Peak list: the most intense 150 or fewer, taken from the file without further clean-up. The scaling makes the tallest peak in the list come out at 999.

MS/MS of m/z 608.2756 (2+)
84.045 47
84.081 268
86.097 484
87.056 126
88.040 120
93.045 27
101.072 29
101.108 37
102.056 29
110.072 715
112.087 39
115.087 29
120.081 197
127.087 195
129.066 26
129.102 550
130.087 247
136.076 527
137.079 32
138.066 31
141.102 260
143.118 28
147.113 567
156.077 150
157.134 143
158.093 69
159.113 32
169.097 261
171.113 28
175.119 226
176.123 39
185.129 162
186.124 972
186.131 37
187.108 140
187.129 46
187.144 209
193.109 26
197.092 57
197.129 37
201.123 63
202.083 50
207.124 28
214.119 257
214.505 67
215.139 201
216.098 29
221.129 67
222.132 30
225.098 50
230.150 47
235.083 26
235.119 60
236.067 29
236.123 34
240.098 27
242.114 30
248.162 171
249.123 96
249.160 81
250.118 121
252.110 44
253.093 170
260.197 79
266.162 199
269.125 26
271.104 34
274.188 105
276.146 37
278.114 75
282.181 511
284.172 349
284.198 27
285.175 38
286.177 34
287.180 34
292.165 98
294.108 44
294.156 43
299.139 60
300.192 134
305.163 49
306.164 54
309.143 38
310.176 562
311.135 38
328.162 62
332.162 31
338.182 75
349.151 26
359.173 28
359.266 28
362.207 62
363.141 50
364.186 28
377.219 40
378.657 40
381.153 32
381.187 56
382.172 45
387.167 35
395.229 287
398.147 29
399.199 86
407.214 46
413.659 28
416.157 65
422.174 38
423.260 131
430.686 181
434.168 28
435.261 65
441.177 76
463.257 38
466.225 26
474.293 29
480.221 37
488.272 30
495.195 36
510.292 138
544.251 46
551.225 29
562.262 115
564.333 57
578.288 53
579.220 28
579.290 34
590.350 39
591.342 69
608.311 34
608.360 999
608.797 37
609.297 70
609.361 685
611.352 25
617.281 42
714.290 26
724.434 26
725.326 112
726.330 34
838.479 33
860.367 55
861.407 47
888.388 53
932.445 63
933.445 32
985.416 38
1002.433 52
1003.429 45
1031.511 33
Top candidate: NVNYYYDHK
Estimated probability: 99%
Modifications: none
Precursor error: +0.8 ppm
Share of listed intensity explained: 36%
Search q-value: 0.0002
Observed mass: 1214.537 Da
Residues the ladder does not order: N1-V2
Identified fragments: immonium K-NH3 84.081, a1 87.056, immonium D 88.040, immonium K 101.108, immonium H 110.072, y1-H2O 129.102, y1-NH3 130.087, immonium Y 136.076, immonium Y isotope 137.079, y1 147.113, a2 186.124, a2 isotope 187.129, b2-NH3 197.092, b2 214.119, y2-H2O 266.162, y2 284.172, y2 isotope 285.175, b3-NH3 311.135, b3 328.162, y3-H2O 381.187, y3-NH3 382.172, y3 399.199, int(YDH) 416.157, int(NYY) 441.177, y4-H2O 544.251, y4 562.262, int(YYDH) 579.220, y5 725.326, y5 isotope 726.330, y6 888.388, y7 1002.433, y7 isotope 1003.429

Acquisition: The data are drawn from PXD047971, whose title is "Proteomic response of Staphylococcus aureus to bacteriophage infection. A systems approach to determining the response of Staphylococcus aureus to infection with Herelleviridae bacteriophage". Sample origin: Staphylococcus aureus. Conditions of this sample: strain: SA191REV (sequence type 239); material: cells; medium: LB. enzyme=trypsin. The mass spectrometer used for acquisition was Q Exactive HF.